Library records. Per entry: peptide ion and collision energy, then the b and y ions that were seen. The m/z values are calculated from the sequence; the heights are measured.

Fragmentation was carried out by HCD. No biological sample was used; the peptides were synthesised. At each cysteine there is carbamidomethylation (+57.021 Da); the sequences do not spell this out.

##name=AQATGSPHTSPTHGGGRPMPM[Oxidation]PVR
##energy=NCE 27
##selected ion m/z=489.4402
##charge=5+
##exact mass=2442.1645
m/z;intensity;Annotation
585.797;100;y11^2
643.317;97;y18^3
200.103;91;b2
691.335;85;y20^3
436.553;39;y12^3
565.280;32;y16^3
610.967;27;y17^3
654.327;18;y12^2
753.377;17;y14^2
725.018;15;y21^3
847.417;15;y16^2
271.140;14;b3
502.587;12;y14^3
175.119;11;y1
672.328;11;y19^3
531.598;9;y15^3
704.850;6;y13^2
796.893;6;y15^2
938.433;6;b10
422.214;3;y7^2
566.608;3;b18^3
849.409;3;b18^2
1387.635;3;b15
//

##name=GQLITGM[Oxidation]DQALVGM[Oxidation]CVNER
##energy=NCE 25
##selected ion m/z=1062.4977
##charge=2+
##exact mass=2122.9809
m/z;intensity;Annotation
881.360;100;y7
299.171;40;b3
980.429;40;y8
1093.513;28;y9
1031.483;20;b10
1243.635;20;b12
1712.740;20;y15
186.087;16;b2
418.204;16;y3
856.874;16;y15^2
1164.550;16;y10
1611.692;16;y14
412.255;12;b4
677.304;12;y5
832.387;12;b8
1144.567;12;b11
1407.635;12;y12
175.119;8;y1
513.303;8;b5
824.339;8;y6
913.416;8;y16^2
969.958;8;y17^2
1292.609;8;y11
304.162;4;y2
517.273;4;y4
717.360;4;b7
960.445;4;b9
//

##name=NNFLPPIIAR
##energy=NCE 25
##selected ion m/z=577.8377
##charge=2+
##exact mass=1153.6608
m/z;intensity;Annotation
666.430;100;y6
376.162;57;b3
229.093;30;b2
779.514;21;y7
333.719;12;y6^2
926.582;12;y8
489.246;9;b4
569.377;3;y5
//

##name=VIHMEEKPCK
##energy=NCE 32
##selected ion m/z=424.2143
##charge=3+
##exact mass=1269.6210
m/z;intensity;Annotation
529.742;100;y8^2
404.196;72;y3
921.417;34;y7
147.113;24;y1
307.143;21;y2
790.376;19;y6
586.284;15;y9^2
461.212;14;y7^2
350.219;13;b3
532.291;9;y4
661.334;8;y5
213.160;4;b2
610.302;2;b5
//

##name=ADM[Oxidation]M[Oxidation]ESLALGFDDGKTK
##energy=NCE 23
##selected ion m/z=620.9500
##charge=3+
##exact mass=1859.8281
m/z;intensity;Annotation
867.421;100;y8
881.338;52;b8
764.372;47;y14^2
837.889;45;y15^2
434.214;38;y8^2
490.756;36;y9^2
663.331;27;y6
626.333;26;y12^2
690.854;26;y13^2
810.399;21;y7
980.505;19;y9
187.071;15;b2
405.703;15;y7^2
334.107;13;b3
526.275;12;y10^2
548.304;11;y5
895.403;11;y16^2
697.217;9;b6
433.277;7;y4
994.422;7;b9
147.113;6;y1
248.160;6;y2
481.142;6;b4
610.185;6;b5
582.817;5;y11^2
274.656;2;y5^2
332.169;1;y6^2
//

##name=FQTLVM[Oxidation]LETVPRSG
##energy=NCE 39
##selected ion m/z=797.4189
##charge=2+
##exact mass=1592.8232
m/z;intensity;Annotation
416.225;100;y4
276.134;91;b2
616.341;54;y6
858.468;49;y8
377.182;44;b3
745.384;43;y7
515.294;22;y5
1005.503;18;y9
1104.572;10;y10
490.266;6;b4
1217.656;6;y11
319.172;4;y3
1318.703;4;y12
//

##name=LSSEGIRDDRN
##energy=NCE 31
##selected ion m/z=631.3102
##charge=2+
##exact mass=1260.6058
m/z;intensity;Annotation
858.432;100;b8
404.189;75;y3
289.162;41;y2
973.458;41;b9
423.215;36;y7^2
565.283;32;b10^2
974.465;14;y8
587.304;12;b6
201.123;11;b2
519.216;8;y4
531.252;6;y9^2
743.405;6;b7
133.061;5;y1
487.736;4;y8^2
474.219;2;b5
//

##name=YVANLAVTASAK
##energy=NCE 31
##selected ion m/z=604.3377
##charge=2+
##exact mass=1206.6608
m/z;intensity;Annotation
945.536;100;y10
263.139;68;b2
647.372;64;y7
147.113;41;y1
576.335;33;y6
874.499;30;y9
477.267;27;y5
760.456;25;y8
305.182;10;y3
334.176;10;b3
376.219;10;y4
561.303;10;b5
218.150;9;y2
448.219;7;b4
1044.605;6;y11
632.340;3;b6
//

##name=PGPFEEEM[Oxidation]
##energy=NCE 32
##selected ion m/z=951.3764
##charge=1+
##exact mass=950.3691
m/z;intensity;Annotation
528.245;100;b5
399.203;68;b4
657.288;63;b6
786.330;58;b7
155.081;46;b2
797.302;43;y6
166.053;28;y1
252.134;20;b3
854.324;16;y7
295.096;13;y2
553.181;6;y4
//

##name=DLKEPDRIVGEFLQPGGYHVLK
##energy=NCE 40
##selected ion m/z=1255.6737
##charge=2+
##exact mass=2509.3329
m/z;intensity;Annotation
870.483;100;y8
583.309;95;b5
496.324;72;y4
486.256;63;b4
1252.653;47;b11
260.197;40;y2
147.113;37;y1
359.265;33;y3
700.364;30;b12^2
1066.589;30;b9
1076.545;23;b19^2
626.830;21;b11^2
820.936;21;b14^2
854.437;21;b7
756.906;19;b13^2
1640.864;16;b14
659.388;12;y5
716.409;12;y6
1126.079;12;b20^2
1399.722;12;b12
1512.806;12;b13
1123.611;9;b10
//